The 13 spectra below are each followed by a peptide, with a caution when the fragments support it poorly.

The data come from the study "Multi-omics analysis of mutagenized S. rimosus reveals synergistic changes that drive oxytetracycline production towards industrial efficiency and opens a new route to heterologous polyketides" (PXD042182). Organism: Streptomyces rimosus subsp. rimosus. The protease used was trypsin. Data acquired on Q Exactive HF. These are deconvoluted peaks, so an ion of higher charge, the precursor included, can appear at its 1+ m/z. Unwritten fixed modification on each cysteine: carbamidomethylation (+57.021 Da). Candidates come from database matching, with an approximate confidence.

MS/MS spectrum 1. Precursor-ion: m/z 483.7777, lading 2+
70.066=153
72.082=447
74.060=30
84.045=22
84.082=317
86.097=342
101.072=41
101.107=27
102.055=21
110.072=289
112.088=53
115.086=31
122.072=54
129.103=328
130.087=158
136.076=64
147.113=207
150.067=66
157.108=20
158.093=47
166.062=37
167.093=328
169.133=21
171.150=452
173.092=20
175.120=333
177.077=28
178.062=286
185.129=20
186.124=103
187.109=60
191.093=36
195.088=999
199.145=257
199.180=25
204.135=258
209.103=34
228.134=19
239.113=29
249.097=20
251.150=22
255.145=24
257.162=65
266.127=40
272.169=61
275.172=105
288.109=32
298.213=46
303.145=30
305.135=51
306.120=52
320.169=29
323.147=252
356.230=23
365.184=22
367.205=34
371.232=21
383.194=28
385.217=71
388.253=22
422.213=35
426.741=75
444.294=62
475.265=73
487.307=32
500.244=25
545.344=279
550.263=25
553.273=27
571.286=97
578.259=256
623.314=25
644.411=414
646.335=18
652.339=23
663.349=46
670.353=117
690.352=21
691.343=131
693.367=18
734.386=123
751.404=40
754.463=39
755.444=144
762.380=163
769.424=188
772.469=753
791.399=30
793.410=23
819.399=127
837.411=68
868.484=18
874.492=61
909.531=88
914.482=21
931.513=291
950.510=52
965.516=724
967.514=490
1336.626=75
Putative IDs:
  GHQVTAVVR (99%)
Monoisotopic mass: 965.5407 Da; Share of listed intensity explained: 40%
Assigned peaks:
72.082	immonium V
74.060	immonium T
84.045	immonium Q-NH3
101.072	immonium Q
110.072	immonium H
112.088	immonium R-NH3
157.108	y1-H2O
158.093	y1-NH3
167.093	a2
175.120	y1
177.077	b2-H2O
195.088	b2
257.162	y2-NH3
305.135	b3-H2O
306.120	b3-NH3
323.147	b3
356.230	y3-NH3
371.232	internal VTAV
422.213	b4
444.294	y4
475.265	p-NH3(2+)
545.344	y5
644.411	y6
693.367	b7
754.463	y7-H2O
755.444	y7-NH3
772.469	y7
909.531	y8

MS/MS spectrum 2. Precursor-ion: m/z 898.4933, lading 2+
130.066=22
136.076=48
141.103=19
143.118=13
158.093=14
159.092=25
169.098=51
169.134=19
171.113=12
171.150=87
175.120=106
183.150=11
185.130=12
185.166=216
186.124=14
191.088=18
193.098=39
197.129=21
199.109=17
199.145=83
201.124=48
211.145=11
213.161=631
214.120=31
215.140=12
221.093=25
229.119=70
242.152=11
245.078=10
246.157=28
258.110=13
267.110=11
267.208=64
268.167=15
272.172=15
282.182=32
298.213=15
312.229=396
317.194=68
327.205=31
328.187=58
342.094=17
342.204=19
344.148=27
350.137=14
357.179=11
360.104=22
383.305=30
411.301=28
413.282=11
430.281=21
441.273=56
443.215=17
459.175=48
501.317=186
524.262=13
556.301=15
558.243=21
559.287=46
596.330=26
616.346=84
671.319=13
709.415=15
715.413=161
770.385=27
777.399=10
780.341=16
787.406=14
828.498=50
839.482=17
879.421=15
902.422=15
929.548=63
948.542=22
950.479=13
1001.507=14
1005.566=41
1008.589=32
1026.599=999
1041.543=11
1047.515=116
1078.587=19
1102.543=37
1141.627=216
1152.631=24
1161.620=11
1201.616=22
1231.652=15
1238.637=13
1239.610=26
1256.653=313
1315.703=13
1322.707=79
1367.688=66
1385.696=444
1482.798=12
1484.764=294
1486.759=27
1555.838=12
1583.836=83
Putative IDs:
  VLVVEDDPTIVDAIAAR (99%)
Monoisotopic mass: 1794.9727 Da; Share of listed intensity explained: 80%
Assigned peaks:
158.093	y1-NH3
171.113	internal PT-CO
171.150	internal VV-CO
175.120	y1
185.130	internal AI
185.166	a2
197.129	internal TI-H2O
199.109	internal PT
199.145	internal VV
201.124	internal VE-CO
213.161	b2
215.140	internal TI
229.119	internal VE
245.078	internal ED
246.157	y2
312.229	b3
317.194	y3
327.205	internal AIAA
328.187	internal VVE
342.094	internal EDD-H2O
344.148	internal VED
360.104	internal EDD
383.305	a4
411.301	b4
430.281	y4
441.273	internal LVVE
443.215	internal VVED
459.175	internal VEDD
501.317	y5
616.346	y6
715.413	y7
828.498	y8
929.548	y9
950.479	b9-H2O
1008.589	y10-H2O
1026.599	y10
1141.627	y11
1238.637	y12-H2O
1256.653	y12
1367.688	y13-H2O
1385.696	y13
1484.764	y14
1583.836	y15

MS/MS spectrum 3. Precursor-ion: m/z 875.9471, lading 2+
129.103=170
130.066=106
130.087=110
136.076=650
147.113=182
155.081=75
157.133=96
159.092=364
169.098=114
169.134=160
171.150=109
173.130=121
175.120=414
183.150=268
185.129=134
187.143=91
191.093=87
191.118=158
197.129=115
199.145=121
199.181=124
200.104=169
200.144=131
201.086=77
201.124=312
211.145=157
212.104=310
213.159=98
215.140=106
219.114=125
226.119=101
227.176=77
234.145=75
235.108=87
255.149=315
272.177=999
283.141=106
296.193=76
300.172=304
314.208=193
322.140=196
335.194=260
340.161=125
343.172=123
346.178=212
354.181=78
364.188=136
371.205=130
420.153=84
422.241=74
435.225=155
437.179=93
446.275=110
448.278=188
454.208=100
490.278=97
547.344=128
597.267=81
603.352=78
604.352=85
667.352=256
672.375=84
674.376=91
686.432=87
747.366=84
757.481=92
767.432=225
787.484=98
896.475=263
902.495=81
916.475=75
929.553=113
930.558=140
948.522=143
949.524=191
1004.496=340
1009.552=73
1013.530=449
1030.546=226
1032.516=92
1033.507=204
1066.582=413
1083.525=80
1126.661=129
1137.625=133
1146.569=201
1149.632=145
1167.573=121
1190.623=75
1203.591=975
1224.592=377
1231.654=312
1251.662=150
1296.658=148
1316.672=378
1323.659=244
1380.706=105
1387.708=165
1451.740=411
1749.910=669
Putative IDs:
  LSYALGDEDLVEGITR (99%)
Monoisotopic mass: 1749.8785 Da; Share of listed intensity explained: 25%
Assigned peaks:
136.076	immonium Y
173.130	a2
175.120	y1
201.124	b2
322.140	internal SYA
346.178	b3-H2O
364.188	b3
435.225	b4
446.275	y4
674.376	y6
902.495	y8
1013.530	y9-H2O
1146.569	y10
1203.591	y11
1316.672	y12
1387.708	y13
Another precursor seems to contribute: WIAENAGLEGYVITSK [z=2] - y1 147.113, y2 234.145, b2 300.172, y3 335.194, y4 448.278, y5 547.344, y7 767.432, y8 896.475, y10 1066.582, y11 1137.625, y12 1251.662, y13 1380.706, y14 1451.740

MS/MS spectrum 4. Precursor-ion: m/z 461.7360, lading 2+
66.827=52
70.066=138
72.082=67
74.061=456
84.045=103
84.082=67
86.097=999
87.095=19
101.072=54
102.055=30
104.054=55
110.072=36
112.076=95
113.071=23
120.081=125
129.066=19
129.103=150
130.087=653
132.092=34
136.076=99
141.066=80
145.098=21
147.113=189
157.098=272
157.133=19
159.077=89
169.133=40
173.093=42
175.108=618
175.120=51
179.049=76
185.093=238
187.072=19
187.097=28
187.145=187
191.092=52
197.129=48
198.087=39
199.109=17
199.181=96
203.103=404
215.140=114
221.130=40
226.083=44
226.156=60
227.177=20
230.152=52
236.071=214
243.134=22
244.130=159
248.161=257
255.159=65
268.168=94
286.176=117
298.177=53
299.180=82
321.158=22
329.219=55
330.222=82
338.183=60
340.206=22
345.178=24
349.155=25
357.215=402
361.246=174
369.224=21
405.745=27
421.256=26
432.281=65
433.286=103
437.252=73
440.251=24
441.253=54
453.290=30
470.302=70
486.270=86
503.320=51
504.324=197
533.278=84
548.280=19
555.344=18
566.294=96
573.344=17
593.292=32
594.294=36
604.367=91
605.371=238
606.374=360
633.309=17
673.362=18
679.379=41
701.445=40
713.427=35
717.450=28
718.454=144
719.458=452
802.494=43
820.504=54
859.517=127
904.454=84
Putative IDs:
  QDLEVYR (90%)
Monoisotopic mass: 921.4556 Da; Share of listed intensity explained: 16%
Assigned peaks:
72.082	immonium V
84.045	immonium E-H2O
86.097	immonium L/I
101.072	a1
102.055	immonium E
136.076	immonium Y
175.120	y1
226.083	b2-H2O
321.158	y2-NH3
338.183	y2
437.252	y3
548.280	y4-H2O
566.294	y4
679.379	y5

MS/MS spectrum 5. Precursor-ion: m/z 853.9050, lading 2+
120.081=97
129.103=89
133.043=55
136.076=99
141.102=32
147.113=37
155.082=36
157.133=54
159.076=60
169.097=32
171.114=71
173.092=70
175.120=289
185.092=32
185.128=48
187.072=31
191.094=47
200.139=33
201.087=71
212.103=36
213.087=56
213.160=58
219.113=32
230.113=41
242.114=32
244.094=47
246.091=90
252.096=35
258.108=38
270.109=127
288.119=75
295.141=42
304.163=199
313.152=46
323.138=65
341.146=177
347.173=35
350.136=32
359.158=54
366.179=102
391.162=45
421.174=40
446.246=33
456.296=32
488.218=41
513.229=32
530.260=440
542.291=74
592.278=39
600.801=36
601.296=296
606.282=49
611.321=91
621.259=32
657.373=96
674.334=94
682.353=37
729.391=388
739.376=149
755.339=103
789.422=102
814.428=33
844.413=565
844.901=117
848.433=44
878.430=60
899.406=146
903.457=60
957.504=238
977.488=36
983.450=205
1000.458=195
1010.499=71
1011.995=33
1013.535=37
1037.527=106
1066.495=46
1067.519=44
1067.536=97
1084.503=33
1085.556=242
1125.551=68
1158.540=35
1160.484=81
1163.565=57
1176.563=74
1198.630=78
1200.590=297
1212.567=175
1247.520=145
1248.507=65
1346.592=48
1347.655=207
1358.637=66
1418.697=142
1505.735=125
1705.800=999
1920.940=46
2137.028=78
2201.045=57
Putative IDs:
  AIACGADAVM(ox)MGSPLAR (45%)
  AIACGADAVMM(ox)GSPLAR (40%)
Too few site-determining ions to place the modification firmly.
Assigned peaks (first sequence):
133.043	immonium C(cam)
157.133	a2
175.120	y1
185.128	b2
456.296	y4
814.428	y8-CH4SO
844.901	p-H2O(2+)
878.430	y8
977.488	y9
1163.565	y11

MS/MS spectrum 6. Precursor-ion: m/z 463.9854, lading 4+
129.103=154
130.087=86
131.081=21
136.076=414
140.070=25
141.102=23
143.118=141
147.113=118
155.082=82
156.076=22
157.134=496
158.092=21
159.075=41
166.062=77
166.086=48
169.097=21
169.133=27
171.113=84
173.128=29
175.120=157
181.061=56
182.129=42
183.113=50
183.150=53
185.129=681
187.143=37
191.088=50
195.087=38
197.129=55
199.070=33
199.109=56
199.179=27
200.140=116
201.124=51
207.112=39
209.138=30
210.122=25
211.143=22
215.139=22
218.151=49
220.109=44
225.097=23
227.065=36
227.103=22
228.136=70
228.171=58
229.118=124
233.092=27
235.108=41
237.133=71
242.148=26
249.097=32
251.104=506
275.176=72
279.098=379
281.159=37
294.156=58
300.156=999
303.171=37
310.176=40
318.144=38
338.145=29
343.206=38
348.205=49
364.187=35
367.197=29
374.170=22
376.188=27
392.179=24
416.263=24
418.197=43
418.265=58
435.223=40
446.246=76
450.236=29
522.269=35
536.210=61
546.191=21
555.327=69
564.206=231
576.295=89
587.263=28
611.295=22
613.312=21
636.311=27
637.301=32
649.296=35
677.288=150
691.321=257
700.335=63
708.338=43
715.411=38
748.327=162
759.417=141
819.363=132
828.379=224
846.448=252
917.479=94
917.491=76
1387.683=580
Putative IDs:
  EDAEHLAAVASGFHSLAK (90%)
Monoisotopic mass: 1851.9115 Da; Share of listed intensity explained: 19%
Assigned peaks:
129.103	y1-H2O
130.087	y1-NH3
147.113	y1
200.140	y2-H2O
201.124	y2-NH3
218.151	y2
227.065	b2-H2O
418.265	y4
555.327	y5
564.206	b5-H2O
677.288	b6-H2O
748.327	b7-H2O
759.417	y7
819.363	b8-H2O
846.448	y8
917.479	y9

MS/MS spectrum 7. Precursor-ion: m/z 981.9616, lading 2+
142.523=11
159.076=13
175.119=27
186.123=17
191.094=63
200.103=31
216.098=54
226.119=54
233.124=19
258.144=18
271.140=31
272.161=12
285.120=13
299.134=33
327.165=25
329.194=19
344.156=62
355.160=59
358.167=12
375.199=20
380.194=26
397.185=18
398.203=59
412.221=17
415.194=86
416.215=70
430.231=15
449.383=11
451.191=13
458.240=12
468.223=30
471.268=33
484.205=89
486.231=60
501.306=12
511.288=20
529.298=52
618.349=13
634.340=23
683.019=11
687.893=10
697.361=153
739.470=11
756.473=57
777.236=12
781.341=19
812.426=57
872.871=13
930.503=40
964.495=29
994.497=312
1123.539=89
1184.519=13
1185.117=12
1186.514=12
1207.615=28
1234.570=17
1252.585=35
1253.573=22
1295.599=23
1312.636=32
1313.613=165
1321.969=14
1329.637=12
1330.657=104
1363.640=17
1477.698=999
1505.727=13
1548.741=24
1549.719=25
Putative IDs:
  SQQAAPQEEPAEPEAAGPR (99%)
Monoisotopic mass: 1961.9079 Da; Share of listed intensity explained: 63%
Assigned peaks:
175.119	y1
200.103	internal QA
216.098	b2
226.119	internal PQ
271.140	internal QAA
329.194	y3
344.156	b3
355.160	internal PQE
397.185	b4-H2O
415.194	b4
458.240	a5
468.223	b5-H2O
471.268	y5
484.205	internal PQEE
486.231	b5
697.361	y7
994.497	y10
1123.539	y11
1234.570	y12-H2O
1252.585	y12
1477.698	y14
1548.741	y15

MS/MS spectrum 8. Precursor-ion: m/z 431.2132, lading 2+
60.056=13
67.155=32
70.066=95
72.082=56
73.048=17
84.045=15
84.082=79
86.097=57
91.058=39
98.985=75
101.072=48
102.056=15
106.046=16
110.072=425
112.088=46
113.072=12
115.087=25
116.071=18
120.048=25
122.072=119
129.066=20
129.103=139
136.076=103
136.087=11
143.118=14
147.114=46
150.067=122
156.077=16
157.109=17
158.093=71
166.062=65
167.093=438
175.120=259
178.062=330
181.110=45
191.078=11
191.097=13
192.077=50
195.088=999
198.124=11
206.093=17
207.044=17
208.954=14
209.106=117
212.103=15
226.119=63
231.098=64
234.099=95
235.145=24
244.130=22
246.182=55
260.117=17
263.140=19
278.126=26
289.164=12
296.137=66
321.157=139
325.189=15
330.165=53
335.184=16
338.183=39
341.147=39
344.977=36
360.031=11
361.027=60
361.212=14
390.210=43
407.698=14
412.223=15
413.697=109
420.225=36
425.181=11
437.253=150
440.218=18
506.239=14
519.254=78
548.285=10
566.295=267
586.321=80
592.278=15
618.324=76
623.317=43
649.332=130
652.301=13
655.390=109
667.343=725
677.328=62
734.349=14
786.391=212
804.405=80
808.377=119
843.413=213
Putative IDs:
  GHTEVYR (99%)
Monoisotopic mass: 860.4141 Da; Share of listed intensity explained: 58%
Assigned peaks:
72.082	immonium V
84.045	immonium E-H2O
102.056	immonium E
110.072	immonium H
112.088	immonium R-NH3
136.076	immonium Y
157.109	y1-H2O
158.093	y1-NH3
167.093	a2
175.120	y1
195.088	b2
231.098	internal TE
235.145	internal VY-CO
263.140	internal VY
278.126	b3-H2O
296.137	b3
321.157	y2-NH3
330.165	internal TEV
338.183	y2
420.225	y3-NH3
425.181	b4
437.253	y3
506.239	b5-H2O
548.285	y4-H2O
566.295	y4
649.332	y5-H2O
667.343	y5
786.391	y6-H2O
804.405	y6

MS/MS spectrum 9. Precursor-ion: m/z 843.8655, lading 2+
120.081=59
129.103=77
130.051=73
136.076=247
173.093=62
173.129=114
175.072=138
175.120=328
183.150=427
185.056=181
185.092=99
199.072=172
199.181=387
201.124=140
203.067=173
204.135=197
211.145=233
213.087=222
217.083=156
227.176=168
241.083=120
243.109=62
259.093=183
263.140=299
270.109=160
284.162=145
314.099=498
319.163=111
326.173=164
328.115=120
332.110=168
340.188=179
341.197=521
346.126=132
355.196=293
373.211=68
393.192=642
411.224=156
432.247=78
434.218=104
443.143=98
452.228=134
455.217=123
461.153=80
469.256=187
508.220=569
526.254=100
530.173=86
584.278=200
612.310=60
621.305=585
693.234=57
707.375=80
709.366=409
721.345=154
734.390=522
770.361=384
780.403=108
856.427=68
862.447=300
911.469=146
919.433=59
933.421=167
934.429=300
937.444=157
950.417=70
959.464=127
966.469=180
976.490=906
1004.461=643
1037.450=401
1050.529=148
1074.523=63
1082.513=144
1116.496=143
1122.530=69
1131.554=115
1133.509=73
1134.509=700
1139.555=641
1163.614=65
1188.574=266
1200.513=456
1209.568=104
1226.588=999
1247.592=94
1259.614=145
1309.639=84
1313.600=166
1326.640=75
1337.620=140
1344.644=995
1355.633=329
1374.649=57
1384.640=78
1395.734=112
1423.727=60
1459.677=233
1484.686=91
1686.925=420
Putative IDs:
  DSEESYNQLLDSMR (99%)
Monoisotopic mass: 1685.7203 Da; Share of listed intensity explained: 37%
Assigned peaks:
136.076	immonium Y
175.072	a2
175.120	y1
185.056	b2-H2O
203.067	b2
314.099	b3-H2O
328.115	internal SEE-H2O
332.110	b3
346.126	internal SEE
393.192	y3
443.143	b4-H2O
461.153	b4
508.220	y4
530.173	b5-H2O
621.305	y5
693.234	b6-H2O
734.390	y6
862.447	y7
959.464	y8-NH3
976.490	y8
1122.530	y9-NH3
1139.555	y9
1209.568	y10-NH3
1226.588	y10
1337.620	y11-H2O
1355.633	y11
1484.686	y12

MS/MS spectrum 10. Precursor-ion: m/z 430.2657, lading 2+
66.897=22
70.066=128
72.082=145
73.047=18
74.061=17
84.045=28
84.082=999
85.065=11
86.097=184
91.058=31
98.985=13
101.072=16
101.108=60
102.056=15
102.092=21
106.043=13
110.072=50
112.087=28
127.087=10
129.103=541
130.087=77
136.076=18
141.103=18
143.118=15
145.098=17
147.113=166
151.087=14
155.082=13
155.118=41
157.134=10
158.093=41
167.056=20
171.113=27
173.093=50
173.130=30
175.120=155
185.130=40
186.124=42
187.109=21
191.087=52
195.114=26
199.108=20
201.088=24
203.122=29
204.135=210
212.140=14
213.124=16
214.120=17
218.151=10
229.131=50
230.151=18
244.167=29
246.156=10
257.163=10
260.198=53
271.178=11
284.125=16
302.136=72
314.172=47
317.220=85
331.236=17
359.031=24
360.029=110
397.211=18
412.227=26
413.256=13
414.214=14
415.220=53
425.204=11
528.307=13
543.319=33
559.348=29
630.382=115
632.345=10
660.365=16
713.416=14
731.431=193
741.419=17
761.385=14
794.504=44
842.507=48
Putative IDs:
  KTAELLGK (99%)
Monoisotopic mass: 858.5175 Da; Share of listed intensity explained: 64%
Assigned peaks:
74.061	immonium T
84.045	immonium E-H2O
84.082	immonium K-NH3
86.097	immonium L/I
101.108	a1
102.056	immonium E
129.103	y1-H2O
130.087	y1-NH3
147.113	y1
186.124	y2-H2O
187.109	y2-NH3
204.135	y2
212.140	b2-H2O
213.124	b2-NH3
230.151	b2
284.125	internal TAE-H2O
302.136	internal TAE
314.172	internal AEL
317.220	y3
412.227	b4-H2O
415.220	internal TAEL
543.319	b5
559.348	y5
630.382	y6
713.416	b7
731.431	y7

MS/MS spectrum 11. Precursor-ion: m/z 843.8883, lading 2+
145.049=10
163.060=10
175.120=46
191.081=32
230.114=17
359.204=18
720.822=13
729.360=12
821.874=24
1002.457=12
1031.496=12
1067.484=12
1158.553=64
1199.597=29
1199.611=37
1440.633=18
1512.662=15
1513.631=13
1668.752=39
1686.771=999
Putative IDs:
  TQPSDRPESSTGPGDR (90%)
Monoisotopic mass: 1685.7605 Da; Share of listed intensity explained: 84%
Assigned peaks:
175.120	y1
230.114	b2
720.822	y14-NH3(2+)
1002.457	y10
1067.484	b10-H2O
1158.553	y11
1440.633	y14-NH3
1512.662	b15
1686.771	p

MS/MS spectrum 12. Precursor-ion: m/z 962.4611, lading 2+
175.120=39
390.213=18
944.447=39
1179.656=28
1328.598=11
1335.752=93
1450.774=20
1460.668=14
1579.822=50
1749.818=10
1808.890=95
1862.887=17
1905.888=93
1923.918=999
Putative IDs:
  DNDEDRPELTGLGISHR (90%)
Monoisotopic mass: 1922.9082 Da; Share of listed intensity explained: 87%
Assigned peaks:
175.120	y1
1179.656	y11
1335.752	y12
1450.774	y13
1579.822	y14
1749.818	b16
1808.890	y16
1923.918	p

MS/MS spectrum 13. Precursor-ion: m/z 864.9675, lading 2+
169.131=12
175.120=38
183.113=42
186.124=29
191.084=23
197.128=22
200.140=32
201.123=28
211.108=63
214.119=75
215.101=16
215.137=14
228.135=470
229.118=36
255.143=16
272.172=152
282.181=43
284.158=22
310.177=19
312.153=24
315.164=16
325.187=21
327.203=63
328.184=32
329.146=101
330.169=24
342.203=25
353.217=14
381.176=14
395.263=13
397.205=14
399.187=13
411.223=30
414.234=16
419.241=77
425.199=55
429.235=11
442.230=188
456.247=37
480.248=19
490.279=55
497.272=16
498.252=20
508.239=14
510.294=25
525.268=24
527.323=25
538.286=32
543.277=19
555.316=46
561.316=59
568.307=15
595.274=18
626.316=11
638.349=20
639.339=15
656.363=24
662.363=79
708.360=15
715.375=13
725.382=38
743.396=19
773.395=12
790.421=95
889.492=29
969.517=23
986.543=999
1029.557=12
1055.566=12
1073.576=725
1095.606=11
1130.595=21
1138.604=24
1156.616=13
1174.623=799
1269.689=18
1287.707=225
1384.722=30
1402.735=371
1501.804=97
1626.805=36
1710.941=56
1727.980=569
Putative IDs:
  LNVDLTSPVQTAAFPR (99%)
Monoisotopic mass: 1727.9206 Da; Share of listed intensity explained: 80%
Assigned peaks:
175.120	y1
186.124	internal NV-CO
197.128	internal PV
200.140	a2
201.123	internal DL-CO
211.108	b2-NH3
214.119	internal NV
215.101	internal VD
215.137	internal LT
228.135	b2
229.118	internal DL
255.143	y2-NH3
272.172	y2
310.177	b3-NH3
325.187	internal PVQ
327.203	b3
329.146	internal NVD
330.169	internal DLT
414.234	a4
419.241	y3
429.235	internal VDLT
442.230	b4
490.279	y4
497.272	internal PVQTA
527.323	a5
538.286	b5-NH3
555.316	b5
561.316	y5
568.307	internal PVQTAA
638.349	b6-H2O
639.339	b6-NH3
656.363	b6
662.363	y6
725.382	b7-H2O
743.396	b7
773.395	y7-NH3
790.421	y7
889.492	y8
969.517	y9-NH3
986.543	y9
1055.566	y10-H2O
1073.576	y10
1156.616	y11-H2O
1174.623	y11
1269.689	y12-H2O
1287.707	y12
1384.722	y13-H2O
1402.735	y13
1501.804	y14